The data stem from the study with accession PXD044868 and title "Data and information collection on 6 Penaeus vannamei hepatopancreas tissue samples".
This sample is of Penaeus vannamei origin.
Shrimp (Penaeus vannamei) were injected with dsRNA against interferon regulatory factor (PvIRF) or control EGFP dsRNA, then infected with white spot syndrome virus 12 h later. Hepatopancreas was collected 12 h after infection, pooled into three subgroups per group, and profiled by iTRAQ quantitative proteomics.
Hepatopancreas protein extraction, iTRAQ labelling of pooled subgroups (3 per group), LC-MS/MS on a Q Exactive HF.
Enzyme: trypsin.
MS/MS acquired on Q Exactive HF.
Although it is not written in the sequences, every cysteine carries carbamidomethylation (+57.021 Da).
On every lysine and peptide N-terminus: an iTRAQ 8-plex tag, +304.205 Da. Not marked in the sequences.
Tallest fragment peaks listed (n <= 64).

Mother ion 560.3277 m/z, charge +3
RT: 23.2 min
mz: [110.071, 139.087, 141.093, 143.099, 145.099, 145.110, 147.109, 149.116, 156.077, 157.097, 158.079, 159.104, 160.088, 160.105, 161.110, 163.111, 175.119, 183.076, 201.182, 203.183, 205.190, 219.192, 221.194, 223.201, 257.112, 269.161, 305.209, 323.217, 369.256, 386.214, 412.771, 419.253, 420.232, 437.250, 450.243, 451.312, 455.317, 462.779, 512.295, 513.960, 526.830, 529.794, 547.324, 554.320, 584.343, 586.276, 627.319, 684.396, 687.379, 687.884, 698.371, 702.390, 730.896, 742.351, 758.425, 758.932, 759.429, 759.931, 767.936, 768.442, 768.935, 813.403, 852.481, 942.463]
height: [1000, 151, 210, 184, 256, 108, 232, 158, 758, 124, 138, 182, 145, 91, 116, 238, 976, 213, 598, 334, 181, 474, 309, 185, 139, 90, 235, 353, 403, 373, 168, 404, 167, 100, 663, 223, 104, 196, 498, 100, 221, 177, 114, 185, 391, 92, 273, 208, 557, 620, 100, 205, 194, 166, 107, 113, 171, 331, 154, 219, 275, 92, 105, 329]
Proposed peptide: KSIDDLSHR - 99%
Molecular formula: C58[13C]14H123N21[15N]2O22
Precursor mass error: -0.6 ppm
Intensity explained: 30%
Cleavages seen: 7 of 8
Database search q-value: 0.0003
Order taken from the database: L6-S7
Interpreted peaks: 110.071: imm(H), 175.119: y1, 305.209: tag ion, 369.256: b1++, 412.771: b2++, 512.295: y4, 526.830: b4++, 554.320: p-H2O+++, 584.343: b5++, 627.319: y5, 684.396: b7++, 742.351: y6, 942.463: y8